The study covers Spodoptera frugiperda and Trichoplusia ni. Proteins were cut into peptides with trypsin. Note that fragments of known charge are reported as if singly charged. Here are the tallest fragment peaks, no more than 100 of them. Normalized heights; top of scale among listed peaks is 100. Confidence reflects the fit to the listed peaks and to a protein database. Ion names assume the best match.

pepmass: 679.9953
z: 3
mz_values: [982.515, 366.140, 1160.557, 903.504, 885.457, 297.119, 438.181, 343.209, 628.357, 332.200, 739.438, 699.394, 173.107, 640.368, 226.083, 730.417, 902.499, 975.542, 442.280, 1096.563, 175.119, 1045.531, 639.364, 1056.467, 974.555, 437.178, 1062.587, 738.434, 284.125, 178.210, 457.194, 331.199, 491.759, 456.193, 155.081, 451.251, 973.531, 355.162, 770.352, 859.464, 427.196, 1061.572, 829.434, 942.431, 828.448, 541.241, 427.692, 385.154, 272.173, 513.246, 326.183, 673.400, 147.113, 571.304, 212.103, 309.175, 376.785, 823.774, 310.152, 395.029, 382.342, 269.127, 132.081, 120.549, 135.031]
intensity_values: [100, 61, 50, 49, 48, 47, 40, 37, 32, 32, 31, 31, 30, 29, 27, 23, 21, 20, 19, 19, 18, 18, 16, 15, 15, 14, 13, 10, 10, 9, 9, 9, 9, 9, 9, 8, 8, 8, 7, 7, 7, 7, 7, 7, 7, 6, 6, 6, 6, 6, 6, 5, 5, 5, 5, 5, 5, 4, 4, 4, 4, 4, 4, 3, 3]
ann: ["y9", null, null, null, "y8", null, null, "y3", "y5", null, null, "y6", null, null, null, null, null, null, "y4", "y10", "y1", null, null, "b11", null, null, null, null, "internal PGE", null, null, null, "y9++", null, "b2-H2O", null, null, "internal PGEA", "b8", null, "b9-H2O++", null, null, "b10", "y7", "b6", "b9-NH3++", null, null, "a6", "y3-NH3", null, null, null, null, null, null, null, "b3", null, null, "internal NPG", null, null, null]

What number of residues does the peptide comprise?
20 residues in total.

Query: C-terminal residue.
Arginine (R).

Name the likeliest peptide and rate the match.
TAHGSSTQTANPGEAWVPAR, 99%

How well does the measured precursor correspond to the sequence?
Using the theoretical m/z of 679.9961, one obtains an error of -1.1 ppm.

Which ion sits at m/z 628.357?
Identity of m/z 628.357: y5 - the last 5 residues (WVPAR), charge 1+.

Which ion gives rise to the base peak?
It is y9 at m/z 982.515: the last 9 residues (PGEAWVPAR), charge 1+.